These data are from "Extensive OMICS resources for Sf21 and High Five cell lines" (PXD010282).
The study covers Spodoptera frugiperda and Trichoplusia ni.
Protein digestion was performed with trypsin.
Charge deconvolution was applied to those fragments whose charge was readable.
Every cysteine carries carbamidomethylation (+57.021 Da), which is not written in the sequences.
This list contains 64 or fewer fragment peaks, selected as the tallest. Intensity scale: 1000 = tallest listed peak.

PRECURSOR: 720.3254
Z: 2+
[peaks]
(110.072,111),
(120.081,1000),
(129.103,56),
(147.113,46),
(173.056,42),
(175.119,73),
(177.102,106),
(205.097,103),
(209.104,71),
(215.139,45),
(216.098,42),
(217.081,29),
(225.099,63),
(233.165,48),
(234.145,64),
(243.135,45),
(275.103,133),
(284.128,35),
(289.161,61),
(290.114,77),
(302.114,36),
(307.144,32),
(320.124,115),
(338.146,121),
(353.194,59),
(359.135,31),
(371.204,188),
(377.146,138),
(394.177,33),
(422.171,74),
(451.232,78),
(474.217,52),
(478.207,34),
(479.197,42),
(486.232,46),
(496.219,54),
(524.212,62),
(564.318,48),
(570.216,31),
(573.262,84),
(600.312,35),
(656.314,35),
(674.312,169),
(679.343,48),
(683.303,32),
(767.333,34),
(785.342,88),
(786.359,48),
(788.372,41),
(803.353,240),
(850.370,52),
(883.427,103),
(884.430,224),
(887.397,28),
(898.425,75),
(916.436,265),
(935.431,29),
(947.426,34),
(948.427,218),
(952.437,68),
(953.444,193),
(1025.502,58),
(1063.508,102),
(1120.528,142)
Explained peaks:
147.11  y1
234.15  y2
371.20  y3
486.23  y4
573.26  y5
674.31  y6
803.35  y7
916.44  y8
1063.51  y9
1120.53  y10
173.06  b2
320.12  b3
377.15  b4
524.21  b5
129.10  y1-H2O
353.19  y3-H2O
785.34  y7-H2O
898.43  y8-H2O
302.11  b3-H2O
359.14  b4-H2O
496.22  a5
177.10  internal GF-CO
205.10  internal GF
215.14  internal IE-CO
225.10  internal HS
243.14  internal IE
110.07  immonium H
120.08  immonium F
Candidates, best first:
* DGFGFIETSDHSK (prob. 99%)
Error: -0.2 ppm | Explained intensity: 60% | Backbone bonds with an ion: 11 of 12 | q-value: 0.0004